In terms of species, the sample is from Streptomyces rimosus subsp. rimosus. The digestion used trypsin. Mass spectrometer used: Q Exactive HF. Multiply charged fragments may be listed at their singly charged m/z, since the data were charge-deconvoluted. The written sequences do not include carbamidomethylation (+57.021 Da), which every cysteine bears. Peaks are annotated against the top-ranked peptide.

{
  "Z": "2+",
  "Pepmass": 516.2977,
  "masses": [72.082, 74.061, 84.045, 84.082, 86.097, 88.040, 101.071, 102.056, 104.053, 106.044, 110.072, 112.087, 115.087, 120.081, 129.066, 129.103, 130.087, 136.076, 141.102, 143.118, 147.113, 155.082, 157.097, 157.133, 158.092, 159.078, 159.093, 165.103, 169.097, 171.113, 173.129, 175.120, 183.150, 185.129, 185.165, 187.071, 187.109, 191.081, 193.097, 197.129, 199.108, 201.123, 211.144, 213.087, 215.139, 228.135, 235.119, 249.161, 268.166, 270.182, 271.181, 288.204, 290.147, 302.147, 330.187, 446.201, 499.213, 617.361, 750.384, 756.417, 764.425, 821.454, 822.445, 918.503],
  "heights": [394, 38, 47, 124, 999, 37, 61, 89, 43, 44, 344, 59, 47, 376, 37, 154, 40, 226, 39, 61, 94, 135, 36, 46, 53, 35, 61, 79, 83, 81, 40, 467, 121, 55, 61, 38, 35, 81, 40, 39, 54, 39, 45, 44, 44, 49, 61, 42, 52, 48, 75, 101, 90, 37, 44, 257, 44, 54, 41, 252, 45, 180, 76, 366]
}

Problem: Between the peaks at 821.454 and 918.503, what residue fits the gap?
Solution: The step is 97.049; proline (P) has residue mass 97.053 and matches it.

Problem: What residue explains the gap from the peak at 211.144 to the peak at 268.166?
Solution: Peak-to-peak difference 57.022; matches glycine (G), residue mass 57.021.

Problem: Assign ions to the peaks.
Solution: immonium L/I 86.097; y1 175.120; immonium F 120.081; y8 918.503; y7 821.454; a2 183.150; immonium E 102.056; immonium R-17 112.087; y5 617.361; y1-17 158.092; b3 268.166; immonium E-18 84.045; y6 764.425; b2 211.144

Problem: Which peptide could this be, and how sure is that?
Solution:
  LPGFLELSR [0.95]

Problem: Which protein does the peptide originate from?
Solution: Histidinol-phosphatase (hisN2, A0ABY3YYN4), residues 189 to 197.

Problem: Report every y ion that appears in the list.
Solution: y1, y5, y6, y7 and y8.

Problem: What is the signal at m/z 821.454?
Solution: The ion y7 accounts for m/z 821.454: the last 7 residues (GFLELSR), charge 1+.

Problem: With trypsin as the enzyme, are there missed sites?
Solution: None were missed.